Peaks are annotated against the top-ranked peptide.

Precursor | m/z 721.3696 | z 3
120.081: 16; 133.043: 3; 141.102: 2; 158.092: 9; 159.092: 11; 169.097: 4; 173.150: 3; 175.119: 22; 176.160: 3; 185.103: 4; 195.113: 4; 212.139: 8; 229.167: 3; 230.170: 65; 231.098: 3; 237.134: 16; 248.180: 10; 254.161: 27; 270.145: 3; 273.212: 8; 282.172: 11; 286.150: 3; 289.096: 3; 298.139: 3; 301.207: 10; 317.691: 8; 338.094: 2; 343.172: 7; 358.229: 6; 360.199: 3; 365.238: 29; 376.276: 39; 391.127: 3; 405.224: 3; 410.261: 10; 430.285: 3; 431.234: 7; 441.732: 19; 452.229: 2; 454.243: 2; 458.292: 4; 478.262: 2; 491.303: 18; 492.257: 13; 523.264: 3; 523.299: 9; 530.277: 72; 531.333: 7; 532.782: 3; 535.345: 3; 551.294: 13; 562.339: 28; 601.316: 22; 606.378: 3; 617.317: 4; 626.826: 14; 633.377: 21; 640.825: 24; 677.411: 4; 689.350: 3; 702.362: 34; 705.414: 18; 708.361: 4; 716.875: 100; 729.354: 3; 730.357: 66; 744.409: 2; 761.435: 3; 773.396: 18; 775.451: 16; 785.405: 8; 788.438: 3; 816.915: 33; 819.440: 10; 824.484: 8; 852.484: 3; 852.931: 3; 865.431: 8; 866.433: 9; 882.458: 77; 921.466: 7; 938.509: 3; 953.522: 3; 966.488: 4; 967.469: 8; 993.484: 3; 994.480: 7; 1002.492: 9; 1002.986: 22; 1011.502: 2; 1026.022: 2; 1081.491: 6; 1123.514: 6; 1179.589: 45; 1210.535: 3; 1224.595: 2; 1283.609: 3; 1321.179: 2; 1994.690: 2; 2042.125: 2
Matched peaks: y1 +R (175.119), y4 +GGA (360.199), y5 +A (431.234), y6 +W (617.317), y8 +PA (785.405), y9 +P (882.458), y9(2+) (441.732), y10 +E (1011.502), y12 +PA (1179.589), y14(2+) +PR (716.875), y16(2+) +AE (816.915), b1 +[TMT6plex]-A (301.207), b2 +G (358.229), b4 +GD (530.277), b5 +A (601.316), b6 +E (730.357), b8(2+) +PR (492.257), b11(2+) +PAE (640.825), b12(2+) +P (689.350), b14(2+) +PA (773.396), b15(2+) +W (866.433), y1-17 (158.092), y3-17 (286.150), y4-17 (343.172), y9-17 (865.431), y10-18 (993.484), y14-17(2+) (708.361), b8-17 (966.488), b17-18(2+) (921.466), a1 (273.212), a6 (702.362), int PA-28 (141.102), int PA (169.097), int PP (195.113), int PR (254.161), int AEP (298.139), int PPAW (452.229), int AEPR (454.243), int PPAWA (523.264), int PRPAE (551.294), imm. W (159.092), intact tag (230.170)
Leading candidate: [TMT6plex]-AGGDAEPRPAEPPAWAGGAR, probability 0.99
Modified residues: a TMT 6/10/11-plex tag on the N-terminus
Theoretical neutral mass: 2161.0868 Da
Error: +0.1 ppm
Share of listed intensity explained: 64%
Cleavages seen: 13 of 19
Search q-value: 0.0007
Protein's organism: Homo sapiens
Measured neutral mass: 2161.087 Da

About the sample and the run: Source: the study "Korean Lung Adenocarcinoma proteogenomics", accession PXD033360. In terms of species, the sample is from Homo sapiens. Sample conditions: material: lung tissue; clinical group: never-smoker lung adenocarcinoma without EGFR or ALK alteration; extract: tryptic peptides, high-pH reversed-phase fraction, global proteome; fraction: 19. Proteolytic enzyme: trypsin. Instrument: Q Exactive, HCD.